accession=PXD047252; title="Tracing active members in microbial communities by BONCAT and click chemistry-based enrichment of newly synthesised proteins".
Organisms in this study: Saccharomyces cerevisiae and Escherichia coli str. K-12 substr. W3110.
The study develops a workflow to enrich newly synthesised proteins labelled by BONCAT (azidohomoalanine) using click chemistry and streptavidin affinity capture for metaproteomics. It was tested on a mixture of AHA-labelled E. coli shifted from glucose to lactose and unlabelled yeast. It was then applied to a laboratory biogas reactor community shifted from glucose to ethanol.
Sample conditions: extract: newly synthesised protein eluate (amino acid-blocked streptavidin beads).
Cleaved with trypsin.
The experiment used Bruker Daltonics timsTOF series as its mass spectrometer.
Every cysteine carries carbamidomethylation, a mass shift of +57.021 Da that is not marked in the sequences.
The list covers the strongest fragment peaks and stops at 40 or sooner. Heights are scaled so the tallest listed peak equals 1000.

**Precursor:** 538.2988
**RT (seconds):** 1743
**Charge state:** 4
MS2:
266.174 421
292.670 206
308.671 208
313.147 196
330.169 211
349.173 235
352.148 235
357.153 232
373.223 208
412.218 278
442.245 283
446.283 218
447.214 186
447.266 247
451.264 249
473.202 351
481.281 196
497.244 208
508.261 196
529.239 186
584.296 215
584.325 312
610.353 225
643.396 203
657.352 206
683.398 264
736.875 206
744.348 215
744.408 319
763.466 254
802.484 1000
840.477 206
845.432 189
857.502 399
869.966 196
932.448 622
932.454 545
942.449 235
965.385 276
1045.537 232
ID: VSLLHKPTTQISDFHVATR
Estimated probability: 60%
Not ruled out: none close
Peak identities: 845.432 y7; 932.454 y8; 1045.537 y9; 736.875 y13²⁺